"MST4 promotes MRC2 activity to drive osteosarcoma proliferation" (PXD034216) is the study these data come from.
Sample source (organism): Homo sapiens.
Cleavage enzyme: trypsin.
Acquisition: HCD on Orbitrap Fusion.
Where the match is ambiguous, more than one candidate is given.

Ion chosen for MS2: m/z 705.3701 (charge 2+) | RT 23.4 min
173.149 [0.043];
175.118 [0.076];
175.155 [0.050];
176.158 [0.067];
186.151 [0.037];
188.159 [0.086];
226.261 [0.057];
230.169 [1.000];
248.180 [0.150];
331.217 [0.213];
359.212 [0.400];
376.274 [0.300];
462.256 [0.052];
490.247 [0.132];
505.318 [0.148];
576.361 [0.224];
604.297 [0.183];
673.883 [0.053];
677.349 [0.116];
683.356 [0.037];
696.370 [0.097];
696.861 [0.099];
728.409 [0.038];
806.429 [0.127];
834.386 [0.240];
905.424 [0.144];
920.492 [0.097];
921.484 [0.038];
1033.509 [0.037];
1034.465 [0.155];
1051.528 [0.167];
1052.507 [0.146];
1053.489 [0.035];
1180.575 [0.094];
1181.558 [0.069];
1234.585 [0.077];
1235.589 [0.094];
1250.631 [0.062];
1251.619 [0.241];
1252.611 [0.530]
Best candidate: [TMT6plex]-EMNTEAEK[TMT6plex]
Match confidence: very strong, 99%
Elemental formula: C53[13C]8H102N12[15N]2O21S | Monoisotopic mass: 1408.7274 Da | Error: -1.2 ppm | Matched intensity: 61% | Backbone bonds with an ion: 6 of 7 | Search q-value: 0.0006 | Protein: Protein lin-9 homolog (LIN9, Q5TKA1) | Residues: 365-372 | Organism: Homo sapiens | Neutral mass: 1408.726 Da | Order not fixed by the main ion series: T4-E5
Peak assignments:
230.169  whole tag
331.217  a1
359.212  b1
376.274  y1
462.256  a2
490.247  b2
505.318  y2
576.361  y3
604.297  b3
696.370  precursor-H2O++
696.861  precursor-NH3++
834.386  b5
905.424  b6
920.492  y6
1033.509  y7-H2O
1034.465  b7
1051.528  y7